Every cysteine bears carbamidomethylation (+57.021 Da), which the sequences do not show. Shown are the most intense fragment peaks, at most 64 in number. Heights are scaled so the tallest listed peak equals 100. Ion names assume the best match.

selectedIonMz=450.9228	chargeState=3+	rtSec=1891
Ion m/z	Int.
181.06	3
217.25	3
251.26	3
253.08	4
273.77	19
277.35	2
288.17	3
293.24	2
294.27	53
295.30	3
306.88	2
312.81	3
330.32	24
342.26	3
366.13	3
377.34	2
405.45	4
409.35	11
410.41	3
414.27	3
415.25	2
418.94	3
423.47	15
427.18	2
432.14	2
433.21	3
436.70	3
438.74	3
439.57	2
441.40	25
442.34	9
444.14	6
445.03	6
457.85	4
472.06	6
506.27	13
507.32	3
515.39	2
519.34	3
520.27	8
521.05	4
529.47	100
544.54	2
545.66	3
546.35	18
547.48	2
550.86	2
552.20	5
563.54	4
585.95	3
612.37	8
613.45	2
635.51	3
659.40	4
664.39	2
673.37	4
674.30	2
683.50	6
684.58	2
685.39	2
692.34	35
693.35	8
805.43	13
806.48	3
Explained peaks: 181.06 = y1 | 294.27 = y2 | 330.32 = y5++ | 377.34 = b3 | 409.35 = y3 | 410.41 = y3 13C | 423.47 = y7++ | 506.27 = b4 | 507.32 = b4 13C | 520.27 = b9-H2O++ | 529.47 = b9++ | 546.35 = y4 | 547.48 = y4 13C | 659.40 = y5 | 692.34 = b6 | 693.35 = b6 13C | 805.43 = b7 | 806.48 = b7 13C
Matches:
* R[Label:13C(6)]TLEGELHDLR[Label:13C(6)] | high, 99%
Chemical formula: C44[13C]12H95N19O19; Monoisotopic mass: 1349.7454 Da; Mass error: +0.9 ppm; Bond coverage: 7 of 10; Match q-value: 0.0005; Source protein: Prelamin-A/C (Lmna, P48678); Species: Mus musculus; Observed mass: 1349.747 Da; Residues the ladder does not order: R1-L3, G5-E6

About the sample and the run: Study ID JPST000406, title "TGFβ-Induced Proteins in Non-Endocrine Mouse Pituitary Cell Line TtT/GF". Species sampled: Mus musculus. Recorded for this sample: strain: TtT/GF; material: cultured cells; silac mix: vehicle (light) and TGFβ (heavy); fraction: fraction 9. Protease for the digest: trypsin. The instrument was LTQ Orbitrap. Fragments were measured at unit resolution, so match them within 0.5 m/z.